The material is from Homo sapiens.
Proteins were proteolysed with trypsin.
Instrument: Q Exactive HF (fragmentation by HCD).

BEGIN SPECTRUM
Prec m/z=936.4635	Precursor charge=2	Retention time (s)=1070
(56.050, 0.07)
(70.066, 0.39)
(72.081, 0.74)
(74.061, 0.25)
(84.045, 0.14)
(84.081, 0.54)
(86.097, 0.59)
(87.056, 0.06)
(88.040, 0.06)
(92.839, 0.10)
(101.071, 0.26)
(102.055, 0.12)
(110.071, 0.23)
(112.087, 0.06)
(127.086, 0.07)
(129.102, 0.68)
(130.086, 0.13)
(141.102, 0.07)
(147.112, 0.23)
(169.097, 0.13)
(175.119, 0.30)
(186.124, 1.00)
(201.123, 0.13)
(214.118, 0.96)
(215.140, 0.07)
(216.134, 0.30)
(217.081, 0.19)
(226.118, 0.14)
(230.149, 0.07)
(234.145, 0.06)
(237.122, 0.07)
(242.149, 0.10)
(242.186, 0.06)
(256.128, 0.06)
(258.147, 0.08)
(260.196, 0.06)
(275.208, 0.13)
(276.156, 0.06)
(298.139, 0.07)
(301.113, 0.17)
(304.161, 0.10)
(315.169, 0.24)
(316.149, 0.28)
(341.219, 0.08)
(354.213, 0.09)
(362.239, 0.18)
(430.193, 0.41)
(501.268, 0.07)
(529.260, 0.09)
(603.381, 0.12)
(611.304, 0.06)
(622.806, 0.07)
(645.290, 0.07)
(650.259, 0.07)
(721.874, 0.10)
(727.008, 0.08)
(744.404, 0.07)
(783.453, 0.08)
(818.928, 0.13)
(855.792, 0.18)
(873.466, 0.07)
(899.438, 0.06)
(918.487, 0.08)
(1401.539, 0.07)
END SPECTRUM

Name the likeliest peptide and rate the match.
NVTDVVNTC[Propionamide]HDAGISKK - 99%

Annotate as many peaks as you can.
imm(V) (72.081), imm(T) (74.061), imm(K-17) (84.081), imm(L/I) (86.097), a1 (87.056), imm(D) (88.040), imm(H) (110.071), y1-18 (129.102), y1-17 (130.086), y1 (147.112), a2 (186.124), int(VT) (201.123), b2 (214.118), int(SK) (216.134), int(TD) (217.081), int(AGI) (242.149), int(GIS) (258.147), y2 (275.208), b3-17 (298.139), b3 (315.169), int(VTD) (316.149), y3 (362.239), b4 (430.193), a5 (501.268), b5 (529.260), y6 (603.381), b6-17 (611.304), y11^2 (622.806), y13^2 (721.874)

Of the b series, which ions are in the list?
b2, b3, b4 and b5.

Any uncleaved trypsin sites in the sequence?
Missed cleavage count: 1; located after K16.